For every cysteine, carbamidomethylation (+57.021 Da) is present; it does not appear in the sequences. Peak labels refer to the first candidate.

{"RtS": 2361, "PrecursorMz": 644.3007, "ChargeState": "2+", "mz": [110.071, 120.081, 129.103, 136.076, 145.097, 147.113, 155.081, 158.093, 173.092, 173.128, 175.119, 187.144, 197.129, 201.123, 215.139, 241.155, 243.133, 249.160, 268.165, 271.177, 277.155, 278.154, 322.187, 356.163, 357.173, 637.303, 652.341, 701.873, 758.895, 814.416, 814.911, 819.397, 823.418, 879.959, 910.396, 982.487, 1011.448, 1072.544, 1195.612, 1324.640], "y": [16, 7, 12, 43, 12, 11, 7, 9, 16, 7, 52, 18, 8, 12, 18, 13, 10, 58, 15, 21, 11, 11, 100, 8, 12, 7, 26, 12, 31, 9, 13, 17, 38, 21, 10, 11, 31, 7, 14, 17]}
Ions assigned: y1+ = 147.113, y2+ = 278.154, y5+ = 637.303, y8+ = 910.396, y9+ = 1011.448, b2+ = 277.155, y1-H2O+ = 129.103, a2+ = 249.160, immonium Y = 136.076
Possible identities:
1. YITGTDMLDMK | firm, 99%
Modified residues: none | Intensity explained: 25% | Bonds covered: 5 of 10 | Source protein: Transmembrane emp24 domain-containing protein 5 (TMED5, Q2KJ84) | Protein positions: 139-149 | Organism: Bos taurus | Precursor neutral mass: 1286.587 Da

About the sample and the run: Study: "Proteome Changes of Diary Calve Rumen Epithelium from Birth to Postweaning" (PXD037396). The specimen is from Bos taurus. Recorded for this sample: strain: Holstein; material: rumen epithelium. Enzyme used for proteolysis: trypsin. Acquisition: HCD on Q Exactive HF.